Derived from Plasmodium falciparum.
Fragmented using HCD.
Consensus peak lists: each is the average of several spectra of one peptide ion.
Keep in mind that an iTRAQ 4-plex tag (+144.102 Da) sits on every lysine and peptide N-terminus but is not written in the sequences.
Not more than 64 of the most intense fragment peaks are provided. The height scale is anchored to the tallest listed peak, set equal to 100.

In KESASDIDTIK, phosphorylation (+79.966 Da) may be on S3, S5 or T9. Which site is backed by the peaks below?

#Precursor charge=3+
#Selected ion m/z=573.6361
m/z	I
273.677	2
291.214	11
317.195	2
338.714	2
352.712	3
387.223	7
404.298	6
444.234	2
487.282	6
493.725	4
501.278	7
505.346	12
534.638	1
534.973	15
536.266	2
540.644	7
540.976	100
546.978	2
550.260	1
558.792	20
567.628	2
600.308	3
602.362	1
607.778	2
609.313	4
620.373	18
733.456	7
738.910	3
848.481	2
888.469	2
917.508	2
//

So it is S5: KESAS[Phospho]DIDTIK. The signal assigned to b(3)++ at 317.195 and b(4)++ at 352.712 is compatible with S5 and not with S3. On the basis of y(3) at 505.346, y(4) at 620.373 and y(5) at 733.456, the site that fits is S5, not T9.

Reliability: 98%
Marked peaks: 540.976 (precursor-H3PO4+++), 558.792 (b(8)-H3PO4++), 620.373 (y(4)), 505.346 (y(3)), 291.214 (y(1)), 733.456 (y(5)), 501.278 (b(7)-H3PO4++), 387.223 (b(5)-H3PO4++), 404.298 (y(2)), 609.313 (b(9)-H3PO4++), 493.725 (b(6)++), 352.712 (b(4)++), 317.195 (b(3)++), 888.469 (b(6)-H3PO4), 607.778 (b(8)++), 273.677 (b(2)++), 848.481 (y(6)), 567.628 (precursor-H2O+++), 917.508 (y(7)-H3PO4), 602.362 (y(4)-H2O)